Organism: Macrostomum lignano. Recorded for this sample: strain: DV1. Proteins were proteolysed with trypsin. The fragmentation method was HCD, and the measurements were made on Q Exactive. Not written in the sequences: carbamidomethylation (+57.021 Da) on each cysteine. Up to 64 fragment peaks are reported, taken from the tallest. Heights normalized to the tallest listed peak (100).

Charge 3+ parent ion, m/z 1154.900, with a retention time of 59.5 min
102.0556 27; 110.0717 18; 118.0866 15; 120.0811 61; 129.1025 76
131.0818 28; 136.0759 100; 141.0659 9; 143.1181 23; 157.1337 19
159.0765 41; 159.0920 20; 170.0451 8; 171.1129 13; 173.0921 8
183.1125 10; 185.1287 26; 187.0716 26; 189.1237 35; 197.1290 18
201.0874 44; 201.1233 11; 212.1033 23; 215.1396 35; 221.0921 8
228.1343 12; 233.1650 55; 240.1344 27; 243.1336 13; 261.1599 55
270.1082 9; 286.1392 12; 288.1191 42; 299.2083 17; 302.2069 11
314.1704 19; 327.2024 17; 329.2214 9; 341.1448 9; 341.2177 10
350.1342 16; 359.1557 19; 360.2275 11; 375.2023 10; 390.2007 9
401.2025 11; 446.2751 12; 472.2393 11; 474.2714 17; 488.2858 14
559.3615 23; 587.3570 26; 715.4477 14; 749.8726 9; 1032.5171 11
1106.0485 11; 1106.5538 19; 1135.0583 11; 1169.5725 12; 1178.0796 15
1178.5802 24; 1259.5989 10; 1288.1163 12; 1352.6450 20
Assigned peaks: 118.0866 [y1], 189.1237 [y2], 302.2069 [y3], 261.1599 [b2], 360.2275 [b3], 474.2714 [b5], 587.3570 [b6], 715.4477 [b7], 1032.5171 [b18 2+], 1106.0485 [b19 2+], 1178.0796 [b21 2+], 1259.5989 [b22 2+], 1288.1163 [b23 2+], 1352.6450 [b24 2+], 171.1129 [y2-H2O], 1169.5725 [b21-NH3 2+], 233.1650 [a2], 446.2751 [a5], 559.3615 [a6], 228.1343 [int GGL], 270.1082 [int SAE-H2O], 286.1392 [int GEV], 288.1191 [int SAE], 299.2083 [int GLK], 314.1704 [int AEI], 327.2024 [int VGGL], 350.1342 [int YGE], 359.1557 [int ASAE], 401.2025 [int SAEI], 102.0556 [imm E], 120.0811 [imm F], 136.0759 [imm Y], 1106.5538 [b19 2+ isotope], 1178.5802 [b21 2+ isotope]
Rank 1: LFVGGLKPETTEDDLREYFGSYGEVASAEIAV
Confidence in the match: fairly high
Next best: -
Modifications: none
Formula: C156H236N36O53
Theoretical neutral mass: 3461.6878 Da
Matched intensity: 57%
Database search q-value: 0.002
Precursor neutral mass: 3461.678 Da